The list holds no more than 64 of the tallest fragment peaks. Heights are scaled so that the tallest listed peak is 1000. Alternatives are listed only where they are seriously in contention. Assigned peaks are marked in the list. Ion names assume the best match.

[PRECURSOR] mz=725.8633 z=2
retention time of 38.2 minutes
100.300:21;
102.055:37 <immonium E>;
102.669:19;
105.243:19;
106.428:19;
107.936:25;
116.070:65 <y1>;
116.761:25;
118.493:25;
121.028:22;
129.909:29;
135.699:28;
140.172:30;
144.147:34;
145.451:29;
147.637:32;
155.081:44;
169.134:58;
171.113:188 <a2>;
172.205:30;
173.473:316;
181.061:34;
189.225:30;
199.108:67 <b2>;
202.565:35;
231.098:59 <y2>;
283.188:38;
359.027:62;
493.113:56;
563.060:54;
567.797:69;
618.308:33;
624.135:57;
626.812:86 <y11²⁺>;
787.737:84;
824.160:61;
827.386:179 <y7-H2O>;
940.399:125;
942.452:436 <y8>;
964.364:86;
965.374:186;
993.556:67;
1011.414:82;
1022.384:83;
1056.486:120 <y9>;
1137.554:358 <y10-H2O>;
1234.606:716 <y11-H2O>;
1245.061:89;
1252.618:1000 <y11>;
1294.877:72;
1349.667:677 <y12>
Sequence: TPPVNPSREIEDP
Confidence in the match: 99%
Other contenders: none found
PTMs: none | Elemental formula: C62H99N17O23 | Theoretical neutral mass: 1449.7100 Da | Matched intensity: 64% | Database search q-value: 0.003 | Source protein: Calnexin (CANX, P27824) | Protein positions: 267-279 | Precursor neutral mass: 1449.712 Da | Residues the ladder does not order: P3-V4, P6-E11

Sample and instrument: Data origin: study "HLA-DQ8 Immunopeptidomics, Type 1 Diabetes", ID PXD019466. Sample species: Homo sapiens. The sample: material: B lymphoblastoid cells (EBV-transformed), HLA-DQ8 immunopurified peptides; extract: anti-HLA-DQ immunoaffinity, acid elution. No protease step here; the peptides were measured undigested. Run on Orbitrap Fusion.